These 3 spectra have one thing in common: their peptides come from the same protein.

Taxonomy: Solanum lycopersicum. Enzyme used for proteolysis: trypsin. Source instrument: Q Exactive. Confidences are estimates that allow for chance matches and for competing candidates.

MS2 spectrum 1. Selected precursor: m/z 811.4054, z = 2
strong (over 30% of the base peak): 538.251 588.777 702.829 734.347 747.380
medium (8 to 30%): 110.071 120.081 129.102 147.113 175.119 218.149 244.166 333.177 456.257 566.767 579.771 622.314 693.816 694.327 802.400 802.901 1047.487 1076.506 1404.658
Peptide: LRADYDFGHTLDAK, near certain, 99%
Interpreted peaks:
110.071,Imm-H
120.081,Imm-F
129.102,y1-H2O
147.113,y1
218.149,y2
333.177,y3
456.257,b4
538.251,b9²⁺
579.771,b10-H2O²⁺
588.777,b10²⁺
702.829,b12²⁺
734.347,b6
802.400,p-H2O²⁺
802.901,p-H2O²⁺ M+1
1404.658,b12

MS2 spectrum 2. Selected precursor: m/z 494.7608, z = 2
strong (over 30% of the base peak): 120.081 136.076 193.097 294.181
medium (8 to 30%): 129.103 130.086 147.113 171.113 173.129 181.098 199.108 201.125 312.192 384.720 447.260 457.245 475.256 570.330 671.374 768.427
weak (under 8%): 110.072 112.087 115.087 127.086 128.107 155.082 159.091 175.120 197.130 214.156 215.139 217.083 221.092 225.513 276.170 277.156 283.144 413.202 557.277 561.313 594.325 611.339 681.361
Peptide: GYPTLYFK, near certain, 99%
Interpreted peaks:
120.081,Imm-F
129.103,y1-H2O
130.086,y1-NH3
136.076,Imm-Y
147.113,y1
171.113,internal PT-CO
181.098,internal PT-H2O
193.097,a2
197.130,internal TL-H2O
199.108,internal PT
215.139,internal TL
221.092,b2
276.170,y2-H2O
277.156,y2-NH3
294.181,y2
312.192,internal PTL
384.720,y6²⁺
457.245,y3
475.256,internal YPTL
570.330,y4
671.374,y5
768.427,y6

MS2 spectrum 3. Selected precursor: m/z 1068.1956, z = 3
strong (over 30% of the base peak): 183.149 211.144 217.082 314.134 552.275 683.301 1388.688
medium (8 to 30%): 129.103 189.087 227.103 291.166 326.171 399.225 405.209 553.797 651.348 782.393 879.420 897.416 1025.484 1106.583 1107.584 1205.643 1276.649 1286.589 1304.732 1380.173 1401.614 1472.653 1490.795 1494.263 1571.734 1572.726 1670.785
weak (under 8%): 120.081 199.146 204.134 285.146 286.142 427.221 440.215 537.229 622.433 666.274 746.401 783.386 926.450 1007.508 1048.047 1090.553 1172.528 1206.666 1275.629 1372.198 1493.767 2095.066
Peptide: SEPIPEVNNEPVKVVVADNFQDMVFNSGK, near certain, 99%
Interpreted peaks:
120.081,Imm-F
129.103,y1-H2O
183.149,internal PI-CO
189.087,a2
199.146,internal VV
204.134,y2
211.144,internal PI
217.082,b2
227.103,internal EP
286.142,a3
291.166,y3
314.134,b3
326.171,y6²⁺
399.225,a4
405.209,y4
427.221,b4
440.215,internal PEVN
552.275,y5
622.433,internal PVKVVV
651.348,y6
683.301,internal PEVNNE
782.393,y7
879.420,y8-H2O
897.416,y8
1007.508,b19-NH3²⁺
1025.484,y9
1172.528,y10
1275.629,y23²⁺
1286.589,y11
1380.173,y25-NH3²⁺
1388.688,y25²⁺
1401.614,y12
1472.653,y13
1493.767,y27²⁺
1494.263,y27²⁺ M+1
1571.734,y14
1572.726,y14 M+1
1670.785,y15

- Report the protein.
  Protein disulfide-isomerase (A0A3Q7GX88).

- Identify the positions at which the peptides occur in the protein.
  LRADYDFGHTLDAK (189-202), SEPIPEVNNEPVKVVVADNFQDMVFNSGK (366-394), GYPTLYFK (472-479).

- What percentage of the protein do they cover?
  Coverage by residue: 51 of 518 (10%).